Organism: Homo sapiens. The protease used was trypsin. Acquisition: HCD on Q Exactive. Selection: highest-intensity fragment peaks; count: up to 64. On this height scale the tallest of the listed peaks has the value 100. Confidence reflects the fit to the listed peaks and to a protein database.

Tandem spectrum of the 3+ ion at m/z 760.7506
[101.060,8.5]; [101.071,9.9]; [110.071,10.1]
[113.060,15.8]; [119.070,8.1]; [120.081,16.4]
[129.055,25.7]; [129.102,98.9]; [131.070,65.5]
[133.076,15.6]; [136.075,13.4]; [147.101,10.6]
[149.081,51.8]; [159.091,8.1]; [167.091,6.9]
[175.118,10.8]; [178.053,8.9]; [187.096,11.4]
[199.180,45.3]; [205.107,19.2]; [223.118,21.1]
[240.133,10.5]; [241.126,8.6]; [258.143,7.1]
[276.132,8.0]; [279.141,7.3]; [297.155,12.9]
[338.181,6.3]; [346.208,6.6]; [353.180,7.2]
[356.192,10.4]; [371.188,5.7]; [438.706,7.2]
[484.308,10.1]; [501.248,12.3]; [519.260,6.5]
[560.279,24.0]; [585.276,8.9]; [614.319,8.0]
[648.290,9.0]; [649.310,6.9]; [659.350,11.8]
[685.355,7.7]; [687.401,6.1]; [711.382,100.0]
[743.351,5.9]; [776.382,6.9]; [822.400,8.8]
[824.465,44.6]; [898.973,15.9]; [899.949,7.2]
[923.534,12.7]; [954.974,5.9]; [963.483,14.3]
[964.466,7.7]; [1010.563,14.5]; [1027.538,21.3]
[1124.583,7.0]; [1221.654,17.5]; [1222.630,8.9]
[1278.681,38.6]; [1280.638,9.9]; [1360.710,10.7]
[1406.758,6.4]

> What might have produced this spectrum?
LIKEFQDKGPNSVLPLYYR, near certain

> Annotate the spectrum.
Q immonium 101.071
F immonium 120.081
Y immonium 136.075
y1 175.118
a2 199.180
internal KE-H2O 240.133
internal KE 258.143
internal FQ 276.132
y2 338.181
y5++ 356.192
b4 484.308
y3 501.248
y4 614.319
y17+++ 685.355
y5 711.382
y6 824.465
y15++ 898.973
y7 923.534
y16-NH3++ 954.974
y16++ 963.483
y8 1010.563
y17++ 1027.538
y10 1221.654
y11 1278.681
y12 1406.758